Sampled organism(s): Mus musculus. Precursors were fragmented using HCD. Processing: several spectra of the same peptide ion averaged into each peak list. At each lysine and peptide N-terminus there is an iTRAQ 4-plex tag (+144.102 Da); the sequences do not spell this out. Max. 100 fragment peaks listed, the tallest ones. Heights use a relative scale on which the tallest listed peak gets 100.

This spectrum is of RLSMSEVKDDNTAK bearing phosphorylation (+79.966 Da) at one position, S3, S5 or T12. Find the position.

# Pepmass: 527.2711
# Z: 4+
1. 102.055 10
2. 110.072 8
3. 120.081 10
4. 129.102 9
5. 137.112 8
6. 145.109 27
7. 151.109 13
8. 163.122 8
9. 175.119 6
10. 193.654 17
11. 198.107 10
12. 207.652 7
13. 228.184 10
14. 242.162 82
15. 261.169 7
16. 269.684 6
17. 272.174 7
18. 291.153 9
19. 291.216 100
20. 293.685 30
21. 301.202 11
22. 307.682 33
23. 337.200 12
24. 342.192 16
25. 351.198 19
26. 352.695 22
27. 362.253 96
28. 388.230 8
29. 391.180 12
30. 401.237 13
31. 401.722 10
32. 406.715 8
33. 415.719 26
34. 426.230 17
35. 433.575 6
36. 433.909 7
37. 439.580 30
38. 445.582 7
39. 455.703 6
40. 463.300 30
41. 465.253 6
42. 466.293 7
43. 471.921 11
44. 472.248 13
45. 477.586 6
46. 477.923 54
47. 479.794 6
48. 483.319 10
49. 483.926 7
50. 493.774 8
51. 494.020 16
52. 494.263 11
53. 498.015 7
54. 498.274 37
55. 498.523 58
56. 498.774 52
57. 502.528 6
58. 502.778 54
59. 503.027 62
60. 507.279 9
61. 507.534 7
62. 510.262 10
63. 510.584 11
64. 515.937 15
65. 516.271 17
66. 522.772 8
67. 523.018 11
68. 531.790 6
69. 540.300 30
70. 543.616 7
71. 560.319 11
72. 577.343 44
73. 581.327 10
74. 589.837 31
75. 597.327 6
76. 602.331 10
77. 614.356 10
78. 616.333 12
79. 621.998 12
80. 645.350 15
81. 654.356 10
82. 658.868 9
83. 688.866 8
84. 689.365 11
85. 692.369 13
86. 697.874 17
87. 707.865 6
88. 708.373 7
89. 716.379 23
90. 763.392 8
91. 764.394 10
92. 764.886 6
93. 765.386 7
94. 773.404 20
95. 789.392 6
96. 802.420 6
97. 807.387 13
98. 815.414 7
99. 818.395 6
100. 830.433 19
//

Looking at b3^2 at 291.153, y10^2 at 697.874 and y11^2 at 763.392, the match is with S3, not with S5. The ions y3 at 463.300, y4 at 577.343 and y8^2 at 589.837 fit S3 and not T12. The modification is assigned to S3: RLS(ph)MSEVKDDNTAK.

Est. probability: 99%
Ion assignments:
Imm-E: 102.055
whole tag: 145.109
b1^2: 151.109
b2^2: 207.652
b3-H3PO4^2: 242.162
b3^2: 291.153
y1: 291.216
b4-H3PO4^2: 307.682
b5-H3PO4^2: 351.198
y2: 362.253
internal KD: 388.230
b5-H2O^2: 391.180
b6-H3PO4^2: 415.719
b6-H2O^2: 455.703
y3: 463.300
b7-H3PO4^2: 465.253
b9^3: 472.248
b3-H3PO4: 483.319
prec-H3PO4^4: 502.778
prec-H3PO4^4+i: 503.027
b10^3: 510.584
prec-H2O^4: 522.772
prec-NH3^4: 523.018
y7-NH3^2: 531.790
y7^2: 540.300
y4-NH3: 560.319
y4: 577.343
y8-NH3^2: 581.327
y8^2: 589.837
internal VKDD: 602.331
b4-H3PO4: 614.356
y9-H2O^2: 645.350
y9^2: 654.356
b9-H3PO4^2: 658.868
y10-H2O^2: 688.866
y10-NH3^2: 689.365
y5: 692.369
y10^2: 697.874
b9^2: 707.865
b9^2+i: 708.373
b10-H3PO4^2: 716.379
y11^2: 763.392
b11-H3PO4^2: 773.404
y6-H2O: 789.392
y6: 807.387
b6-H3PO4: 830.433